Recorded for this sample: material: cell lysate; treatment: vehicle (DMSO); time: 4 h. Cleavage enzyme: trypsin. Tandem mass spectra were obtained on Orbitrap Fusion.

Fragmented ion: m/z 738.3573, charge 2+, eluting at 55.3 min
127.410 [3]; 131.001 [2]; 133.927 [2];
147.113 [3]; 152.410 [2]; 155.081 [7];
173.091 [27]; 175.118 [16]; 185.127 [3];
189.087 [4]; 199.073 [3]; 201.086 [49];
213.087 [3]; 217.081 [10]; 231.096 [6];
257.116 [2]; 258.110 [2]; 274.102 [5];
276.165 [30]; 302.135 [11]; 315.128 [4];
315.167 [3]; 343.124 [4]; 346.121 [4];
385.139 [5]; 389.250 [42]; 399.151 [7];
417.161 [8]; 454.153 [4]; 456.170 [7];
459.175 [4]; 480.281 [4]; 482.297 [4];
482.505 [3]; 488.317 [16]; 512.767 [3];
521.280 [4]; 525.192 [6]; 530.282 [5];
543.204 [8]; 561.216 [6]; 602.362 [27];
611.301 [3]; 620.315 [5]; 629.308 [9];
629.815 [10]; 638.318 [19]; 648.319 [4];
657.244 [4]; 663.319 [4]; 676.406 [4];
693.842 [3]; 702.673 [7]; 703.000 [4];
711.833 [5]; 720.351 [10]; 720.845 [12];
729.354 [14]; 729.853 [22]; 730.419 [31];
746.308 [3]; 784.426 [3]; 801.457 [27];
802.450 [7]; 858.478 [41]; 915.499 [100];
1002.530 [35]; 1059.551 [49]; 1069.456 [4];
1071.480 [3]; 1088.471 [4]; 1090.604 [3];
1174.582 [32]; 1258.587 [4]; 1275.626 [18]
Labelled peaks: 175.118: y1 +R, 276.165: y2 +T, 389.250: y3 +L, 488.317: y4 +V, 602.362: y5 +N, 730.419: y6 +Q, 801.457: y7 +A, 858.478: y8 +G, 915.499: y9 +G, 1002.530: y10 +S, 1059.551: y11 +G, 530.282: y11++, 1174.582: y12 +D, 1275.626: y13 +T, 638.318: y13++, 201.086: b2 +AE, 302.135: b3 +T, 417.161: b4 +D, 561.216: b6 +GS, 784.426: y7-NH3, 521.280: y11-H2O++, 629.308: y13-H2O++, 399.151: b4-H2O, 456.170: b5-H2O, 543.204: b6-H2O, 657.244: b8-H2O, 1069.456: b12-H2O, 173.091: a2, 729.354: parent-H2O++, 189.087: TD-CO internal, 199.073: TD-H2O internal, 213.087: ET-H2O internal, 217.081: TD internal, 231.096: ET internal, 274.102: TDG internal, 346.121: ETD internal, 629.815: y13-H2O++ 13C, 729.853: parent-H2O++ 13C
Top candidate: AETDGSGGAQNVLTR 99%
PTMs: none
Elemental formula: C58H98N20O25
Calculated monoisotopic mass: 1474.7012 Da
Share of listed intensity explained: 82%
Measured neutral mass: 1474.700 Da
Stretches of unproven order: A1-E2